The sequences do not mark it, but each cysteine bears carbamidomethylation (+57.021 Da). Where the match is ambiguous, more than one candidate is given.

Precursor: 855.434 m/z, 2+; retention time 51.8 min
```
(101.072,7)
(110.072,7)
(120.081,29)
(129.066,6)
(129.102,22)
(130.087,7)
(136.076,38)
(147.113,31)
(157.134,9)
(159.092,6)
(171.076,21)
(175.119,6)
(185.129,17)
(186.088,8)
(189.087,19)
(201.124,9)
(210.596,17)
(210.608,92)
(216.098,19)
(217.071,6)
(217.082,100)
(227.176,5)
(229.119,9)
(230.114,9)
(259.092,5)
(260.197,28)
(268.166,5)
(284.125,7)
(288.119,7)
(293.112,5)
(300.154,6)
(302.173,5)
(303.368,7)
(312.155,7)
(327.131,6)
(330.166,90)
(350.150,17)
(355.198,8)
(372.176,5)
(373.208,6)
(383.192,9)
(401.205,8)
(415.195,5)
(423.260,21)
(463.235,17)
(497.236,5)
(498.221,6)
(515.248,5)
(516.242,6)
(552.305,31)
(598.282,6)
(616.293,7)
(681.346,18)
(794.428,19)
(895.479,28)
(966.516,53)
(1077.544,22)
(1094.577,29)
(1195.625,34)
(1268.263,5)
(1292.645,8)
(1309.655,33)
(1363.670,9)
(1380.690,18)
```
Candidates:
1. TDLANTQATLEEYLK 99%
Share of listed intensity explained: 75%
Bond coverage: 13 of 14
Fragment annotation:
- immonium Q, 101.072
- y1-H2O, 129.102
- y1-NH3, 130.087
- immonium Y, 136.076
- y1, 147.113
- internal LA-CO, 157.134
- internal LA, 185.129
- internal AN, 186.088
- a2, 189.087
- internal DL-CO, 201.124
- internal NT, 216.098
- b2, 217.082
- internal DL, 229.119
- internal TQ, 230.114
- internal EE, 259.092
- y2, 260.197
- internal EY, 293.112
- internal DLA, 300.154
- a3, 302.173
- b3-H2O, 312.155
- b3, 330.166
- internal LEE, 372.176
- a4, 373.208
- b4-H2O, 383.192
- b4, 401.205
- internal ANTQ, 415.195
- y3, 423.260
- b5-H2O, 497.236
- b5-NH3, 498.221
- b5, 515.248
- y4, 552.305
- b6-H2O, 598.282
- b6, 616.293
- y5, 681.346
- y6, 794.428
- y7, 895.479
- y8, 966.516
- y9-NH3, 1077.544
- y9, 1094.577
- y10, 1195.625
- y11-NH3, 1292.645
- y11, 1309.655
- y12-NH3, 1363.670
- y12, 1380.690

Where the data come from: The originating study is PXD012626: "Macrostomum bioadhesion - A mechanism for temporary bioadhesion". Species sampled: Macrostomum lignano. The peptides result from digestion with trypsin. Instrument: Q Exactive, HCD.